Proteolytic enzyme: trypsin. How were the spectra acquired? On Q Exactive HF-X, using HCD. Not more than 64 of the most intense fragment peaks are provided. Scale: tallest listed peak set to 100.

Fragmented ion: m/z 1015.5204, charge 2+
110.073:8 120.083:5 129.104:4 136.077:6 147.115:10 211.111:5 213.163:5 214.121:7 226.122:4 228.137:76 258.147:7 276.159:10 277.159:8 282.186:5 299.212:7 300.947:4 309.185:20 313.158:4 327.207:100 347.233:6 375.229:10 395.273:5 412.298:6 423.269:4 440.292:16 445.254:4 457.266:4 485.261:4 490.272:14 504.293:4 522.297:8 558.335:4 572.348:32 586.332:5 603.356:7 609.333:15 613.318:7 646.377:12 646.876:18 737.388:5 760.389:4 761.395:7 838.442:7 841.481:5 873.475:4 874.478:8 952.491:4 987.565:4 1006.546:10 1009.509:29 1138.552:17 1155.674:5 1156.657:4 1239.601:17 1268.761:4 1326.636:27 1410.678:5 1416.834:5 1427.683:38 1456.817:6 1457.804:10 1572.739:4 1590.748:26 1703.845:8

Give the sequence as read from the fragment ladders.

Since the precursor at m/z 1015.5204 has charge 2+, its neutral mass is 2029.026 Da.

Take water plus a proton (19.018) as the start and read the y series from the C-terminus:
y1 147.115: +128.097 = K
y2 276.159: +129.044 = E
y3 375.229: +99.070 = V
y4 522.297: +147.068 = F
y5 609.333: +87.036 = S
y6 737.388: +128.055 = Q
y7 838.442: +101.054 = T
y8 952.491: +114.049 = N
y9 1009.509: +57.018 = G
y10 1138.552: +129.043 = E
y11 1239.601: +101.049 = T
y12 1326.636: +87.035 = S
y13 1427.683: +101.047 = T
y14 1590.748: +163.065 = Y
y15 1703.845: +113.097 = L/I
Last y ion to whole peptide (MH+): 326.19 = a gap that this step does not resolve

b series, read from the N-terminus, beginning at a proton (1.007):
b2 228.137: +227.130 = a gap that may be A + R, or L/I + N, or Q + V (this step gives no order)
b3 327.207: +99.070 = V
b4 440.292: +113.085 = L/I
b5 603.356: +163.064 = Y

Together the steps give [gap 227.130]VLYTSTEGNTQSFVEK, with each open stretch written as its mass. L is written for L/I.

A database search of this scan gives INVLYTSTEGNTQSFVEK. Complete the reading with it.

227.130 Da is IN, whose residues add up to 227.127.
Total: 2029.000 Da calculated, 2029.026 Da from the precursor.

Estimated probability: 0.99
Peaks accounted for: 120.083 imm(F) | 129.104 y1-18 | 136.077 imm(Y) | 147.115 y1 | 211.111 b2-17 | 213.163 internal-VL | 214.121 internal-NV | 228.137 b2 | 258.147 y2-18 | 276.159 y2 | 277.159 internal-LY | 299.212 a3 | 327.207 b3 | 375.229 y3 | 412.298 a4 | 423.269 b4-17 | 440.292 b4 | 490.272 internal-NVLY | 504.293 y4-18 | 522.297 y4 | 586.332 b5-17 | 603.356 b5 | 609.333 y5 | 737.388 y6 | 838.442 y7 | 874.478 b8-18 | 952.491 y8 | 1009.509 y9 | 1138.552 y10 | 1239.601 y11 | 1326.636 y12 | 1427.683 y13 | 1572.739 y14-18 | 1590.748 y14 | 1703.845 y15
Looks chimeric with: LAYHQFIIQNQVPQSLK (2+), giving 347.233 y3 | 485.261 b4 | 572.348 y5 | 613.318 b5 | 760.389 b6 | 873.475 b7